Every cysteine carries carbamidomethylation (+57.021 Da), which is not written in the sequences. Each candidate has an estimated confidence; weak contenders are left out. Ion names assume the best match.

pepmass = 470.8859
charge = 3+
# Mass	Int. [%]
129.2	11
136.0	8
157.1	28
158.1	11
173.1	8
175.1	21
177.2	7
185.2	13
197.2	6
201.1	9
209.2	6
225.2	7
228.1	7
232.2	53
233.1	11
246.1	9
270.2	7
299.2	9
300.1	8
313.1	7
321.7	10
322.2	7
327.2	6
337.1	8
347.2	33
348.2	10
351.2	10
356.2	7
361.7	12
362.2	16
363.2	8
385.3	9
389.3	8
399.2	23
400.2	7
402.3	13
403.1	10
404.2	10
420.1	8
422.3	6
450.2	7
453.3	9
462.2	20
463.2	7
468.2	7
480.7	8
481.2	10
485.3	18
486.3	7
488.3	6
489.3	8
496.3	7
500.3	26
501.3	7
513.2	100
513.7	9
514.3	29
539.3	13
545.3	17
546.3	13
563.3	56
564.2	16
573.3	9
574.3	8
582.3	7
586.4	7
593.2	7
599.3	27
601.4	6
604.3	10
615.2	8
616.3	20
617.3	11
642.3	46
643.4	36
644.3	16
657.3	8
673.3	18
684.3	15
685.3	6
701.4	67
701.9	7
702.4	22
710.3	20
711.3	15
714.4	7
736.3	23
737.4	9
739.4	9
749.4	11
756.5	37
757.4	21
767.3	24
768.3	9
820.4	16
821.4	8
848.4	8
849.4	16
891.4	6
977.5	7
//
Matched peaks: {"175.1": "y1", "232.2": "y2", "347.2": "y3", "462.2": "y4", "563.3": "y5", "710.3": "y6", "767.3": "y7", "270.2": "b2", "399.2": "b3", "513.2": "b4", "701.4": "b6", "351.2": "b6 2+", "848.4": "b7", "157.1": "y1-H2O", "496.3": "b4-NH3", "485.3": "a4", "616.3": "a5", "400.2": "b3 isotope", "463.2": "y4 isotope", "564.2": "y5 isotope", "768.3": "y7 isotope"}
Putative IDs: {"RLENMGFTDDGR": "very high"}
Mods: none
Formula: C57H91N19O21S
Theoretical neutral mass: 1409.6358 Da
Protein: Photosystem II assembly protein Ycf48 (ycf48, Q10YT1)
Protein's organism: Trichodesmium erythraeum

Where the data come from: The analysed material came from Trichodesmium erythraeum IMS101. Sample conditions: strain: IMS101. Protease for the digest: trypsin. These spectra were measured on Orbitrap Fusion. Fragments were measured at unit resolution, so match them within 0.5 m/z.